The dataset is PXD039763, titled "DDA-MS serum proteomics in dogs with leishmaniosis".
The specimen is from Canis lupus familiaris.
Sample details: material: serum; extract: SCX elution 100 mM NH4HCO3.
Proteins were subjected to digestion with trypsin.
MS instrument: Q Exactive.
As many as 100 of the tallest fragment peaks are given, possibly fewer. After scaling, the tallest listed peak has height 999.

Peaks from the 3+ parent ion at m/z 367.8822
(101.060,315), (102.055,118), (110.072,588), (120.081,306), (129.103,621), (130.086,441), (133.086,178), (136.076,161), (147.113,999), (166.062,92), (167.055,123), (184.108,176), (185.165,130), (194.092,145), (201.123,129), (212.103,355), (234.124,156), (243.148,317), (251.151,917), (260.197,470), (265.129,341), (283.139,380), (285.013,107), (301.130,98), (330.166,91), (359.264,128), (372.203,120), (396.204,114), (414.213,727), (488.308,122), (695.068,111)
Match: LHYVTEVIK
Certainty: confident, 99%
Calculated mass: 1100.6230 Da
Precursor error: +1.6 ppm
Neutral mass: 1100.625 Da
Residues whose order the peaks leave open: L1-H2, V4-T5
Fragment ions: {"imm. E": 102.055, "imm. H": 110.072, "y1-H2O": 129.103, "y1-NH3": 130.086, "imm. Y": 136.076, "y1": 147.113, "internal VT": 201.123, "b2": 251.151, "y2": 260.197, "internal HY": 301.130, "internal VTE": 330.166, "y3": 359.264, "b3-H2O": 396.204, "b3": 414.213, "y4": 488.308}